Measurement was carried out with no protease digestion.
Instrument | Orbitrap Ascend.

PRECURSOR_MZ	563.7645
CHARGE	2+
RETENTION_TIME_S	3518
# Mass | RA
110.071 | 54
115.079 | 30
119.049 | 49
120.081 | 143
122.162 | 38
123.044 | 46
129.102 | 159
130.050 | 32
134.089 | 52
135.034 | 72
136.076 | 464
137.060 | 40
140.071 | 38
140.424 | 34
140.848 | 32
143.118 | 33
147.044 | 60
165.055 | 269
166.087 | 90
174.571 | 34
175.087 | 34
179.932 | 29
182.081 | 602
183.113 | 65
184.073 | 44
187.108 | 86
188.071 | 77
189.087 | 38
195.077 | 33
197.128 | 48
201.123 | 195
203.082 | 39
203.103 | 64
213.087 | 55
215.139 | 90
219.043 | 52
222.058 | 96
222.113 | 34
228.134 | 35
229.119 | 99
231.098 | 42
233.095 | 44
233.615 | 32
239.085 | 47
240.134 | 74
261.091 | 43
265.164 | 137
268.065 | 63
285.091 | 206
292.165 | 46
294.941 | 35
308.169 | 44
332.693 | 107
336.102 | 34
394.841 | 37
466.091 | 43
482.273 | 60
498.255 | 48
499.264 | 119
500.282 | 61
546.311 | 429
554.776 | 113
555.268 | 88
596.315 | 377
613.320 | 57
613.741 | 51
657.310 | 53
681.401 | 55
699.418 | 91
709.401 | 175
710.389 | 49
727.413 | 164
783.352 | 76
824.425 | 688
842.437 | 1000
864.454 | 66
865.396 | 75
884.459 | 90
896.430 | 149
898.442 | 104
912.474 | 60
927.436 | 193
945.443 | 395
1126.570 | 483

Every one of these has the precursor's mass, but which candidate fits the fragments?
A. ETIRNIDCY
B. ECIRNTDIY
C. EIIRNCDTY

Option A. In terms of matched b and y ions, the counts are 9 for A, 2 for B and 2 for C.

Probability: 99%
Fragment matches:
136.076,imm Y
182.081,y1
197.128,int TI-H2O
201.123,int ID-CO
203.103,a2
213.087,b2-H2O
215.139,int TI
219.043,int DC
228.134,int NI
229.119,int ID
231.098,b2
285.091,y2
482.273,b4-H2O
499.264,int RNID
500.282,b4
596.315,b5-H2O
699.418,a6
709.401,b6-H2O
710.389,b6-NH3
727.413,b6
783.352,y6
824.425,b7-H2O
842.437,b7
896.430,y7
927.436,b8-H2O
945.443,b8